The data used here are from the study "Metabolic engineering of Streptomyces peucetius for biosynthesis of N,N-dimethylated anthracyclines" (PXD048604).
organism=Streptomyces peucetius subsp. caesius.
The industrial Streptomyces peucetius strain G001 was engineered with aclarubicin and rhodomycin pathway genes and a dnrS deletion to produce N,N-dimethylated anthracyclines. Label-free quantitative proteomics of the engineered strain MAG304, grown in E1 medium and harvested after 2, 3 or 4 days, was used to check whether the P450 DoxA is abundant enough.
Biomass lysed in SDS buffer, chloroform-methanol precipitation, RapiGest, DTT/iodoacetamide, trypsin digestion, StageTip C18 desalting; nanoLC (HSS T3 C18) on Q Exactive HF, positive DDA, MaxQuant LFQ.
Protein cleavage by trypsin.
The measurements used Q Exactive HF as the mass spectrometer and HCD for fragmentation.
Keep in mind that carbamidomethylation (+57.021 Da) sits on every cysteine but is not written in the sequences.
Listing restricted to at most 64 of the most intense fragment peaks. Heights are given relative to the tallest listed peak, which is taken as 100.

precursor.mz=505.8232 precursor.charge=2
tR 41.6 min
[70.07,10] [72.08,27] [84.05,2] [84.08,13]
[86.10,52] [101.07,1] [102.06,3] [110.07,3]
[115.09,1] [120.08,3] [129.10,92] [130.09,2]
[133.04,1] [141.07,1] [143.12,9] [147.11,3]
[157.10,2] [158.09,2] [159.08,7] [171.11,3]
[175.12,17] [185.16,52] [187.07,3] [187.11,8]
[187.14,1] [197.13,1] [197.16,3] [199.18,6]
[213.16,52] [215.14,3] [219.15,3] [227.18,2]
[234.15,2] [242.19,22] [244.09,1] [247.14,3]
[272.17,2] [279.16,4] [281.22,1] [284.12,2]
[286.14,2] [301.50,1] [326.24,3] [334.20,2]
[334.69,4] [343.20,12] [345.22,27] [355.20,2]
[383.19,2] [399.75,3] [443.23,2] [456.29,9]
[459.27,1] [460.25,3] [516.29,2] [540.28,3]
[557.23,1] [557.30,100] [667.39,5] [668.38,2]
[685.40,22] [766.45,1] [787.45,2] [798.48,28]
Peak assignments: 175.12: y1, 345.22: y3, 460.25: y4, 557.30: y5, 279.16: y5(2+), 685.40: y6, 343.20: y6(2+), 798.48: y7, 399.75: y7(2+), 456.29: y8(2+), 213.16: b2, 326.24: b3, 158.09: y1-17, 443.23: y4-17, 540.28: y5-17, 667.39: y6-18, 668.38: y6-17, 334.20: y6-18(2+), 334.69: y6-17(2+), 185.16: a2, 143.12: int AV-28, 159.08: int DA-28, 171.11: int AV, 187.07: int DA, 199.18: int LL-28, 227.18: int LL, 242.19: int LK, 284.12: int PDA, 286.14: int DAV, 383.19: int PDAV, 70.07: immonium P, 72.08: immonium V, 84.08: immonium K-17, 86.10: immonium L/I
Match: VLLKPDAVR, high
Formula: C46H83N13O12; Theoretical neutral mass: 1009.6284 Da; Share of listed intensity explained: 77%; Bond coverage: 7 of 8; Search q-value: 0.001